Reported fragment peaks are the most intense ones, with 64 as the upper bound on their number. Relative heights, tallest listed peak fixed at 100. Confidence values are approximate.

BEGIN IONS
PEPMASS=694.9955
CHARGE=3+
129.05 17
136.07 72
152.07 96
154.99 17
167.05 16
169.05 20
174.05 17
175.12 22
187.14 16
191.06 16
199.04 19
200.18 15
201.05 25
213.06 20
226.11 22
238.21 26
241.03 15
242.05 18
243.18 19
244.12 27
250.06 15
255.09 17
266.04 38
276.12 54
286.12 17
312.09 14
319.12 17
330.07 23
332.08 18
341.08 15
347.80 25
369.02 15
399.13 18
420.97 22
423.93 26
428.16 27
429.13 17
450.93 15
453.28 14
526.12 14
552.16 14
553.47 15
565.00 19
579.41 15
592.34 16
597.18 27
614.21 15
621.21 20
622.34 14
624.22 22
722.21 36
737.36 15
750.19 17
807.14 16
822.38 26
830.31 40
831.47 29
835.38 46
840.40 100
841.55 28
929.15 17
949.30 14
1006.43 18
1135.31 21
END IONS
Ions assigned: 175.12 -> y1 +R | 276.12 -> y2 +T | 621.21 -> y5 +ETD | 750.19 -> y6 +E | 949.30 -> y8 +AQ | 1006.43 -> y9 +G | 526.12 -> b4 | 312.09 -> b5(2+) +P | 722.21 -> b6 +V | 835.38 -> b7 +I | 241.03 -> b2-17 | 428.16 -> b4-98 | 737.36 -> b7-98 | 129.05 -> a1
Likeliest peptide: RTST[Phospho]PVILEGAQEETDTR
ID confidence: 40%
Alternative assignments: RTS[Phospho]TPVILEGAQEETDTR (confidence 40%); RT[Phospho]STPVILEGAQEETDTR (confidence 15%)
Protein match: Biorientation of chromosomes in cell division protein 1-like 1 (Bod1l, E9Q6J5)
Location: 654-671
Neutral mass: 2081.965 Da

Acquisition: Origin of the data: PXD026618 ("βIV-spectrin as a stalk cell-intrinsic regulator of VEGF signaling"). The sample is from Mus musculus. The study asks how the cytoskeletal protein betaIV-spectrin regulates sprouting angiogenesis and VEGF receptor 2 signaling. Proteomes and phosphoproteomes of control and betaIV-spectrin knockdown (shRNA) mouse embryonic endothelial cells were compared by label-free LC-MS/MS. Analysis was carried out on Orbitrap Fusion Lumos. Fragment m/z values are accurate only to about 0.5.